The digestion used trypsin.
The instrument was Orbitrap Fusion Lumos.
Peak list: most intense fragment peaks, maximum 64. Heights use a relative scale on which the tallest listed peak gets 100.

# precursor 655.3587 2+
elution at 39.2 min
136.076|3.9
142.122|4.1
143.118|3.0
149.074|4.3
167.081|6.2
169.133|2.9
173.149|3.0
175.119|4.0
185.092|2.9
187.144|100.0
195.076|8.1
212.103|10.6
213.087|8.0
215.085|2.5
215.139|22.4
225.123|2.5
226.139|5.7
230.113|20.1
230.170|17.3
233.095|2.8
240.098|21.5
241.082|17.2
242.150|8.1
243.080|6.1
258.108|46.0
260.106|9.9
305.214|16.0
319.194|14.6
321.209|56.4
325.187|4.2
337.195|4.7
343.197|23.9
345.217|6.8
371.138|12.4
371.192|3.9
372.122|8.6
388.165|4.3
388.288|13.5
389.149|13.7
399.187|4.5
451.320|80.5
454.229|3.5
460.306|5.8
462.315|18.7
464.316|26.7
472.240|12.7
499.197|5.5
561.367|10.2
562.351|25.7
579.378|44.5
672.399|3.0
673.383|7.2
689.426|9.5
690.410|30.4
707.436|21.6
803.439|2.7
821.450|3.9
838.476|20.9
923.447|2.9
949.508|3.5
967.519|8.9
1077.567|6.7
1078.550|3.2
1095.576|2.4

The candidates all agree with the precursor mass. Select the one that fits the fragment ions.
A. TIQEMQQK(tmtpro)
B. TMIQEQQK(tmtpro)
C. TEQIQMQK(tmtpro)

A
Matched b and y ions by option: 9 for A, 4 for B and 4 for C.

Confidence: very high
Ions assigned:
ion	m/z
y_1	451.32
y_2	579.38
y_3	707.44
y_4	838.48
y_5	967.52
y_6	1095.58
b_2	215.14
b_3	343.20
b_4	472.24
y_2-18	561.37
y_2-17	562.35
y_3-18	689.43
y_3-17	690.41
y_4-17	821.45
y_5-18	949.51
y_6-18	1077.57
y_6-17	1078.55
b_3-18	325.19
b_4-18	454.23
a_2	187.14
internal-QE-28	230.11
internal-QE-18	240.10
internal-IQ	242.15
internal-QE	258.11
internal-MQ	260.11
internal-QEM-18	371.14
internal-IQE	371.19
internal-MQQ	388.17
internal-QEM	389.15
intact tag	305.21